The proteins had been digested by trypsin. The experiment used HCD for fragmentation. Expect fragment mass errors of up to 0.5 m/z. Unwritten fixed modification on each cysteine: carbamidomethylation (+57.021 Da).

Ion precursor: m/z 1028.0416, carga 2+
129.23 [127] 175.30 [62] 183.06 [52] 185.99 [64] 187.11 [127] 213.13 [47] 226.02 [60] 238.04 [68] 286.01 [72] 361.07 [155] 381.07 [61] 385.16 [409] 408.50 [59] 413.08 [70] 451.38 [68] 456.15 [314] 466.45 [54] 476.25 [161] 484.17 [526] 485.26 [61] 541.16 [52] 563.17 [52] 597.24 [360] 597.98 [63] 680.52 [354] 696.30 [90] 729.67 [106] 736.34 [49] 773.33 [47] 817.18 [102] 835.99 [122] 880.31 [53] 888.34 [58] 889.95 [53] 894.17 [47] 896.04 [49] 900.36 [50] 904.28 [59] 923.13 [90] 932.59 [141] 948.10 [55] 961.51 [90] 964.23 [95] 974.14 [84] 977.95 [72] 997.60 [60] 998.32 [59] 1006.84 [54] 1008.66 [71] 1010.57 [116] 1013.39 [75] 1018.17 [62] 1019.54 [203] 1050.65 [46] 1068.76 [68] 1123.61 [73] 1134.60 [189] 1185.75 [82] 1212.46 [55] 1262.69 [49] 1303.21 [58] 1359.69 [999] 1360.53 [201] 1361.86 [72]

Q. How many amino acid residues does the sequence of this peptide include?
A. 19 residues in total.

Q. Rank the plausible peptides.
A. [Gln->pyro-Glu]-QSGEVLVPKSDLQSKDSVR, near certain, 99%

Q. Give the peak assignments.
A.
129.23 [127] [unknown] 175.30 [62] [unknown] 183.06 [52] [unknown] 185.99 [64] [unknown] 187.11 [127] [unknown] 213.13 [47] [unknown] 226.02 [60] [unknown] 238.04 [68] [b3-H2O] 286.01 [72] [unknown] 361.07 [155] [y3] 381.07 [61] [unknown] 385.16 [409] [b4] 408.50 [59] [unknown] 413.08 [70] [unknown] 451.38 [68] [unknown] 456.15 [314] [a5] 466.45 [54] [unknown] 476.25 [161] [y4] 484.17 [526] [b5] 485.26 [61] [b5 isotope] 541.16 [52] [unknown] 563.17 [52] [unknown] 597.24 [360] [b6] 597.98 [63] [unknown] 680.52 [354] [y12^2] 696.30 [90] [b7] 729.67 [106] [unknown] 736.34 [49] [unknown] 773.33 [47] [unknown] 817.18 [102] [unknown] 835.99 [122] [y15^2] 880.31 [53] [unknown] 888.34 [58] [unknown] 889.95 [53] [unknown] 894.17 [47] [unknown] 896.04 [49] [unknown] 900.36 [50] [unknown] 904.28 [59] [unknown] 923.13 [90] [unknown] 932.59 [141] [y8] 948.10 [55] [unknown] 961.51 [90] [unknown] 964.23 [95] [unknown] 974.14 [84] [unknown] 977.95 [72] [unknown] 997.60 [60] [unknown] 998.32 [59] [unknown] 1006.84 [54] [unknown] 1008.66 [71] [unknown] 1010.57 [116] [unknown] 1013.39 [75] [unknown] 1018.17 [62] [unknown] 1019.54 [203] [unknown] 1050.65 [46] [unknown] 1068.76 [68] [unknown] 1123.61 [73] [b11] 1134.60 [189] [y10] 1185.75 [82] [unknown] 1212.46 [55] [unknown] 1262.69 [49] [y11] 1303.21 [58] [unknown] 1359.69 [999] [y12] 1360.53 [201] [y12 isotope] 1361.86 [72] [unknown]